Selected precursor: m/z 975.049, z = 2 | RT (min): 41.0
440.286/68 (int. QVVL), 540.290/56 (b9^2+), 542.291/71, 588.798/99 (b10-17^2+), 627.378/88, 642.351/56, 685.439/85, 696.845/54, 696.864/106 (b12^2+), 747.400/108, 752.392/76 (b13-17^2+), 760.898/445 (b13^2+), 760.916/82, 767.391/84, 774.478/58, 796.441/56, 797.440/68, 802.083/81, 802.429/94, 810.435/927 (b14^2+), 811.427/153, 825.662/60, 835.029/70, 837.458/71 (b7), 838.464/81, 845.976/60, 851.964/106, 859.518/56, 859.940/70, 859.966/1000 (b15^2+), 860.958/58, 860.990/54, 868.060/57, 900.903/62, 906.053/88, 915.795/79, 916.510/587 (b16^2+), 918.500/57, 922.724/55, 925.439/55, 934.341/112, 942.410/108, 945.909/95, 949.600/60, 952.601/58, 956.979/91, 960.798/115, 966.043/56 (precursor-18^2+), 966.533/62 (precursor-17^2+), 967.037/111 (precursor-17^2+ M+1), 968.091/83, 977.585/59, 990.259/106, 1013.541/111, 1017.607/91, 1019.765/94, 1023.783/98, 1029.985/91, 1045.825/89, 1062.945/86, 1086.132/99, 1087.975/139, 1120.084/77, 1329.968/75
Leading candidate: (ac)-TSSHRLLLENAQQVVLV
Match probability: 0.90
Molecular formula: C85H145N25O27
Calculated mass: 1948.0742 Da
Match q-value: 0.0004
Organism: Mus musculus

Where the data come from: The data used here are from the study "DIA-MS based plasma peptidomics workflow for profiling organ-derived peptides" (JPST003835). The specimen is from Mus musculus. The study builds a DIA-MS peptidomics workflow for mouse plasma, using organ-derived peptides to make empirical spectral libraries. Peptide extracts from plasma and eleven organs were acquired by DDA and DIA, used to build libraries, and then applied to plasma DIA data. Recorded for this sample: material: liver; extract: endogenous peptide extract. Measurement was carried out with no protease digestion. The instrument used was timsTOF HT.